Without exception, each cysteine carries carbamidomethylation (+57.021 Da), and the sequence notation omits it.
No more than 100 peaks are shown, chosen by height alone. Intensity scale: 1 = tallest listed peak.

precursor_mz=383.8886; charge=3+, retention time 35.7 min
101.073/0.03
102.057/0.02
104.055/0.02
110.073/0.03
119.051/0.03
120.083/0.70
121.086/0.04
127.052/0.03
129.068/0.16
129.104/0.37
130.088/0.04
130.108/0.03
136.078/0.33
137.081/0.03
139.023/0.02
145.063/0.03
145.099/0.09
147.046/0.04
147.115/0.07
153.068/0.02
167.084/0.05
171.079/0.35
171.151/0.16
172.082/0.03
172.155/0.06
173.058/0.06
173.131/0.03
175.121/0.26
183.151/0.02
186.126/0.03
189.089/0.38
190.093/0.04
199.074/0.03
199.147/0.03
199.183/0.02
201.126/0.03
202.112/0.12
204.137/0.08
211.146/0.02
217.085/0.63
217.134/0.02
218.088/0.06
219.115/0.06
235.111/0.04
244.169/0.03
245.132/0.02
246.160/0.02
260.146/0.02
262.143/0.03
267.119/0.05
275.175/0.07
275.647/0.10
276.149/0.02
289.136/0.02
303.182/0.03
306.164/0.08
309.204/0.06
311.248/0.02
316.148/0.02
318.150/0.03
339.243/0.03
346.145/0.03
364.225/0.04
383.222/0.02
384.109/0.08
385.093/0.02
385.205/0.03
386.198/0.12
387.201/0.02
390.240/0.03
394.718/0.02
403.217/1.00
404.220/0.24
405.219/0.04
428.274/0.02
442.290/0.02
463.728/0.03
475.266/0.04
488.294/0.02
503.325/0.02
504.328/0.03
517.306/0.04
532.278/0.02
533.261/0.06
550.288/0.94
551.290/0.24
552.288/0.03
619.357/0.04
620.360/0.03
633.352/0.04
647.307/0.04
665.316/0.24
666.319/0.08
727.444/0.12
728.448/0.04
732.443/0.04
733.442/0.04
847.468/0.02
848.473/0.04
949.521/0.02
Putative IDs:
- YMKPLIEAGK (0.90)
Chemical formula: C53H88N12O14S; Calculated mass: 1148.6264 Da; Precursor mass error: +15.3 ppm; Bonds covered: 6 of 9; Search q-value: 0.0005
Peak annotations: [(129.10, "y1-H2O"), (136.08, "imm. Y"), (727.44, "y7"), (204.14, "y2"), (275.18, "y3"), (147.12, "y1"), (267.12, "a2"), (633.35, "b5"), (130.09, "y1-NH3"), (728.45, "y7 iso1"), (517.31, "y5"), (364.23, "y7++"), (130.11, "y1-H2O iso1"), (137.08, "imm. Y iso1"), (186.13, "y2-H2O"), (104.06, "imm. M"), (428.27, "y8++"), (102.06, "imm. E")]

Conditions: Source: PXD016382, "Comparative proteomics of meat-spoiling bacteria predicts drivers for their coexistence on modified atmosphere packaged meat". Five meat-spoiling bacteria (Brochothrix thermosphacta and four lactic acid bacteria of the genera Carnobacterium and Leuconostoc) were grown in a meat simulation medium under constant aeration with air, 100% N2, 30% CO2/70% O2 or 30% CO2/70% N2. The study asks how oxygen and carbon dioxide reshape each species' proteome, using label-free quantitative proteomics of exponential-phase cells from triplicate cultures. Conditions of this sample: material: bacterial cells; medium: meat simulation medium; time: exponential growth phase. enzyme=trypsin. The instrument was Q Exactive HF-X, and the fragmentation method was HCD.